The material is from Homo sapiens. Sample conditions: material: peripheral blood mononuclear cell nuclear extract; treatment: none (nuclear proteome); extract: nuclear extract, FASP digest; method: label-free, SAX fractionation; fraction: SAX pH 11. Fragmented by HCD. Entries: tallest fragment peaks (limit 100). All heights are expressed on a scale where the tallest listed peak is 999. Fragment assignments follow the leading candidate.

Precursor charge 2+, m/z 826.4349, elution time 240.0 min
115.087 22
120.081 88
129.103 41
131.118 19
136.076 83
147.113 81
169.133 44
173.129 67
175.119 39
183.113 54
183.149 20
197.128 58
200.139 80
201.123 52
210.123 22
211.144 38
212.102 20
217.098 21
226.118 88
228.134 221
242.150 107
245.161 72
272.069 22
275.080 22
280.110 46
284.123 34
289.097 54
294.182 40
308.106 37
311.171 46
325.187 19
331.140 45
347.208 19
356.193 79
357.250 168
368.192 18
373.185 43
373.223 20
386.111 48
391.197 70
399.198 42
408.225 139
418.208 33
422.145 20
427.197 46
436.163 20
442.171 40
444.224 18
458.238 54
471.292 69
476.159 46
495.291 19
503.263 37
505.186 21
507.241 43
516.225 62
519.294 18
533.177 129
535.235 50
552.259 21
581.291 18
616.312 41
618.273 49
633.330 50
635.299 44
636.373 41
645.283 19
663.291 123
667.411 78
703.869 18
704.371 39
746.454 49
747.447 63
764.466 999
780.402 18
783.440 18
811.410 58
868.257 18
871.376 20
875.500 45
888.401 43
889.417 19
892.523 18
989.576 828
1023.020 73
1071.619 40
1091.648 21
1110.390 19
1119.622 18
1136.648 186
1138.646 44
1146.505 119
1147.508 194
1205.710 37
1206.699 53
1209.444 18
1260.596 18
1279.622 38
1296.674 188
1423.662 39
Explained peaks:
  147.113 y1
  357.250 y3
  471.292 y4
  667.411 y6
  764.466 y7
  892.523 y8
  989.576 y9
  495.291 y9++
  1136.648 y10
  1296.674 y11
  228.134 b3
  356.193 b4
  516.225 b5
  663.291 b6
  888.401 b8
  129.103 y1-H2O
  875.500 y8-NH3
  1119.622 y10-NH3
  210.123 b3-H2O
  645.283 b6-H2O
  871.376 b8-NH3
  200.139 a3
  635.299 a6
  169.133 internal PV-CO
  183.149 internal PL-CO
  197.128 internal PV
  211.144 internal PL
  212.102 internal NP
  226.118 internal PQ
  242.150 internal LQ
  280.110 internal C[Carbamidomethyl]F-CO
  289.097 internal QC[Carbamidomethyl]
  294.182 internal PPV
  308.106 internal C[Carbamidomethyl]F
  311.171 internal PVN
  325.187 internal NPL
  373.185 internal FPQ
  408.225 internal PPVN
  436.163 internal QC[Carbamidomethyl]F
  519.294 internal PQPPV
  120.081 Imm-F
Candidate: GGLQC[Carbamidomethyl]FPQPPVNPLK
Reliability: 99%
PTMs: carbamidomethylation on C5
Formula: C75H118N20O20S
Calculated monoisotopic mass: 1650.8552 Da
Error: +0.0 ppm
Source protein: Integrin alpha-IIb (ITGA2B, P08514)
Protein positions: 853-867
Protein's organism: Homo sapiens
Neutral mass: 1650.855 Da
Residues the ladder does not order: G1-L3, P10-V11, P13-L14